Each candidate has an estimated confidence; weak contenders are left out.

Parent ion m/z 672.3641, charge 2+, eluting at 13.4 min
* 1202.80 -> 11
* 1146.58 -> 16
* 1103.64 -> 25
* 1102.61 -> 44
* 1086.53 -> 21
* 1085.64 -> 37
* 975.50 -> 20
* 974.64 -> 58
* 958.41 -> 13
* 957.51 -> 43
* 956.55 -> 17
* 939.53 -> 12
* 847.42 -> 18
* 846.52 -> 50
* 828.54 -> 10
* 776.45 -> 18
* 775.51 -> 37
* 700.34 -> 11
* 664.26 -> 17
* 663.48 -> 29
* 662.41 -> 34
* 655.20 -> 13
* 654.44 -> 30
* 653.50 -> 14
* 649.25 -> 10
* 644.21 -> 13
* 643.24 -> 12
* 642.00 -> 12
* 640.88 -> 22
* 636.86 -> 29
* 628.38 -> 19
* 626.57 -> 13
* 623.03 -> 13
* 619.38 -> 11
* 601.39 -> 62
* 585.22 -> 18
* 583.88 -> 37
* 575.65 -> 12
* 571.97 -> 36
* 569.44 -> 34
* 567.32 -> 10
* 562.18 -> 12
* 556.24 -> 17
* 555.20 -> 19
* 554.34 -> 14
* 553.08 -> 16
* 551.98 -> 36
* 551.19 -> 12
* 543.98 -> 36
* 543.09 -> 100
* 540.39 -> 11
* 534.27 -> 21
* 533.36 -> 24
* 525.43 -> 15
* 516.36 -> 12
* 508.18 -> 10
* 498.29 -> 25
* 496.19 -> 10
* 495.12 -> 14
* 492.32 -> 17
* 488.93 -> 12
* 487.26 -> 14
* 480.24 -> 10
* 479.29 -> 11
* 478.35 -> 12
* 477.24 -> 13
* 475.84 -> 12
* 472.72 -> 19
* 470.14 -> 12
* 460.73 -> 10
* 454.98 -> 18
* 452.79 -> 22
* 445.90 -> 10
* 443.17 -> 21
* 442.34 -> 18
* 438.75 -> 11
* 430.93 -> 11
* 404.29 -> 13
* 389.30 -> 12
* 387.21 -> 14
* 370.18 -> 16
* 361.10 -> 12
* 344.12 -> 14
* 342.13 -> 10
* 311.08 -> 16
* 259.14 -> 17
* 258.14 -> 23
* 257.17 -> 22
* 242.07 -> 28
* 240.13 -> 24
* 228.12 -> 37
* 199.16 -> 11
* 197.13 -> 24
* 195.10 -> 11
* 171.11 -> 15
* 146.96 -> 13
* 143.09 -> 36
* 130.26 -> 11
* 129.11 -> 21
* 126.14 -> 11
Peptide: AAVQQALEEKEK - very high
Mods: none
Error: +3.3 ppm
Intensity explained: 37%
Cleavages seen: 9 of 11
Measured neutral mass: 1342.714 Da
Stretches of unproven order: K10-K12
Peak identities:
m/z 601.39: y10++
m/z 974.64: y8+
m/z 846.52: y7+
m/z 1102.61: y9+
m/z 957.51: y8-NH3+
m/z 775.51: y6+
m/z 1085.64: y9-NH3+
m/z 551.98: y9++
m/z 143.09: b2+
m/z 569.44: b6+
m/z 662.41: y5+
m/z 636.86: y11++
m/z 242.07: b3+
m/z 498.29: b5+
m/z 1103.64: y9+ isotope
m/z 533.36: y4+
m/z 1086.53: y9-NH3+ isotope
m/z 975.50: y8+ isotope
m/z 847.42: y7+ isotope
m/z 776.45: y6+ isotope
m/z 956.55: y8-H2O+
m/z 370.18: b4+
m/z 958.41: y8-NH3+ isotope
m/z 404.29: y3+
m/z 516.36: y4-NH3+
m/z 828.54: y7-H2O+

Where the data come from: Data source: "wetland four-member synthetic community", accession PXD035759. Recorded for this sample: organism: Ruminiclostridium cellulolyticum + Desulfovibrio vulgaris + Methanospirillum hungatei + Methanosaeta concilii; strain: H10 + Hildenborough + JF-1 + GP6; material: cells (quad-culture cell pellet); medium: modified VM medium with 10 g/L cellulose. Enzyme: trypsin. How were the spectra acquired? On LTQ Orbitrap Elite, using HCD. Fragment m/z values are accurate only to about 0.5.